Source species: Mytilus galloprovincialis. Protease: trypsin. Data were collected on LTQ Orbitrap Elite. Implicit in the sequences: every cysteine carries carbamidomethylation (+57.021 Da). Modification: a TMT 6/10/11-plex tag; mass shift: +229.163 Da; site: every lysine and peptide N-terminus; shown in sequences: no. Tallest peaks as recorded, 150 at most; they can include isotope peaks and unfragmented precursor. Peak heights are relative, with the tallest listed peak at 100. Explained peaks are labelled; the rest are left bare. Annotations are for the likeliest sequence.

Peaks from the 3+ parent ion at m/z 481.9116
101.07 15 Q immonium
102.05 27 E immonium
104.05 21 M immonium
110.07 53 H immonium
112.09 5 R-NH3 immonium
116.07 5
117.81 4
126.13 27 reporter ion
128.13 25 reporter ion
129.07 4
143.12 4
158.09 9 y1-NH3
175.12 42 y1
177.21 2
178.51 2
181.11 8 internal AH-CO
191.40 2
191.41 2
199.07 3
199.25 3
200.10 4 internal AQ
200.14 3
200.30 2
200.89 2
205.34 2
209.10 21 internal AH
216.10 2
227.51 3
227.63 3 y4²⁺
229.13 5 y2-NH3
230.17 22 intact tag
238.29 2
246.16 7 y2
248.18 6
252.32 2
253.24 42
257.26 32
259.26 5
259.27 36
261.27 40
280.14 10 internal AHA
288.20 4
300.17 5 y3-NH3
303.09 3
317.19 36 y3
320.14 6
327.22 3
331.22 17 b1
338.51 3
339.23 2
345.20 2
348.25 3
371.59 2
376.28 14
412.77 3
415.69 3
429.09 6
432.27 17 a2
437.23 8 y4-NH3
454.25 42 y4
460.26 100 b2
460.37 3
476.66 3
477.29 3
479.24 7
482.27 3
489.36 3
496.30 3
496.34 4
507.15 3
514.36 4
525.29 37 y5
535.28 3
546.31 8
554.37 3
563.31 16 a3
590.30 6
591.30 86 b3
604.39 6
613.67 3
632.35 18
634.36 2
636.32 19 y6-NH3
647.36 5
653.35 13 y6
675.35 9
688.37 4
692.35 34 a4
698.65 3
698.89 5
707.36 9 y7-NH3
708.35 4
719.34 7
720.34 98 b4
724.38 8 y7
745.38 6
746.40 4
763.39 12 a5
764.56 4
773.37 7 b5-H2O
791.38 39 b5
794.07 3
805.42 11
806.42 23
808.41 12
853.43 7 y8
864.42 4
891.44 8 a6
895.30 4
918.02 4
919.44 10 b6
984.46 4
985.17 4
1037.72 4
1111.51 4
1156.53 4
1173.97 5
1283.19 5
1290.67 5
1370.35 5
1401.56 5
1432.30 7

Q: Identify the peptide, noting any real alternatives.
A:
#1 TEMEAQAHAAR, probability 0.99